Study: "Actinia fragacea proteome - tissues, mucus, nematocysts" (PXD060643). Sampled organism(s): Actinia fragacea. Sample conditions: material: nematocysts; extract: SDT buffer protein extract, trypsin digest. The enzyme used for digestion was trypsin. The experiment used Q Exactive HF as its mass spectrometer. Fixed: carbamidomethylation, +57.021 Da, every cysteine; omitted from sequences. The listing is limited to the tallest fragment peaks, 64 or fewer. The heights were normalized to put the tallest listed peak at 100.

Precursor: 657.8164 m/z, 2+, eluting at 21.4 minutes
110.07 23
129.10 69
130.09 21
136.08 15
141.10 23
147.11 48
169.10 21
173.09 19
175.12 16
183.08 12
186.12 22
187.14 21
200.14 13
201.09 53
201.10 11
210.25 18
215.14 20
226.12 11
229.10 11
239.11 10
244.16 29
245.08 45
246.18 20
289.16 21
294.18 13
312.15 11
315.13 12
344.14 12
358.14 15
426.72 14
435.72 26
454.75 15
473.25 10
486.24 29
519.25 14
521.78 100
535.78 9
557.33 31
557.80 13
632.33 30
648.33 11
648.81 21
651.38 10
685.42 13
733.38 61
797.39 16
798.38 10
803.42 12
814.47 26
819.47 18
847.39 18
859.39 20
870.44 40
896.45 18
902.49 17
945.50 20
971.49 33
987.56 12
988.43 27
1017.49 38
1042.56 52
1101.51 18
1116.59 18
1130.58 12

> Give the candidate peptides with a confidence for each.
1) DEVTHTLTENR, 99%

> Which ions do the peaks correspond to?
* 110.07 = immonium H
* 175.12 = y1
* 245.08 = b2
* 289.16 = y2
* 344.14 = b3
* 426.72 = y7-18^2+
* 435.72 = y7^2+
* 486.24 = y8^2+
* 519.25 = y4
* 535.78 = y9^2+
* 632.33 = y5
* 648.81 = precursor-18^2+
* 733.38 = y6
* 870.44 = y7
* 971.49 = y8
Further peaks fit a co-eluting peptide: EAAPMEKPDVVK (2+), giving y1 147.11, b2 201.09, y2 246.18, y5 557.33, y6 685.42, y7 814.47, y8 945.50, y9 1042.56